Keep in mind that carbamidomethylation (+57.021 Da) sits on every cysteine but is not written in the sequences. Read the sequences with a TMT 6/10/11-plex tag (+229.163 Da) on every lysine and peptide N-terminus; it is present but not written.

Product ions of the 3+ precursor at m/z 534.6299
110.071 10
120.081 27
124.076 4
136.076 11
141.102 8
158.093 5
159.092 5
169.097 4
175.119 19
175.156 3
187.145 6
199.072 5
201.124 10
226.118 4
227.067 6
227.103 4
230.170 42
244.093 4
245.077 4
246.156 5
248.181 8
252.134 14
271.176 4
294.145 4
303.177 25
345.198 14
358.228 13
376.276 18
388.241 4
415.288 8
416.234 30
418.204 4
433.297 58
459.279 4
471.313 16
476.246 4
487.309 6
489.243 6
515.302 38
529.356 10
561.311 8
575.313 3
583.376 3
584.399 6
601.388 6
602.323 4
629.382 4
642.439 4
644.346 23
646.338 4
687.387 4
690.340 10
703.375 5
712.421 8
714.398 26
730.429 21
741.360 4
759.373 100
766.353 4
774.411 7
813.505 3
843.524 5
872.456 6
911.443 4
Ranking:
1. DAVEDLES[Dehydrated]VGK (probable, 85%)
Modifications: dehydration on S8 | Molecular formula: C64[13C]8H118N14[15N]2O24 | Mass error: -2.2 ppm | Protein: Dermcidin (DCD, P81605) | Location: 86-96 | Observed mass: 1600.868 Da
Peak annotations: 141.102 int S[Dehydrated]V-CO, 169.097 int S[Dehydrated]V, 199.072 int ES[Dehydrated], 226.118 int S[Dehydrated]VG, 227.067 int ED-H2O, 230.170 intact tag, 245.077 int ED, 345.198 b1, 376.276 y1, 388.241 a2, 415.288 y2-H2O, 416.234 b2, 433.297 y2, 487.309 a3, 515.302 b3, 583.376 y4-H2O, 601.388 y4, 644.346 b4, 712.421 y5-H2O, 730.429 y5, 741.360 b5-H2O, 759.373 b5, 872.456 b6

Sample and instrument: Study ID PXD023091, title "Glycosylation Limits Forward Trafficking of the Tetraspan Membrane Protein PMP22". The sample is from Homo sapiens. Sample conditions: strain: HEK293; material: cell lysate; treatment: anti-myc co-immunoprecipitation (PMP22 bait); extract: anti-myc immunoprecipitate; method: TMT 6-plex, MudPIT LC-MS/MS. Proteins were subjected to digestion with trypsin. Ions fragmented via HCD.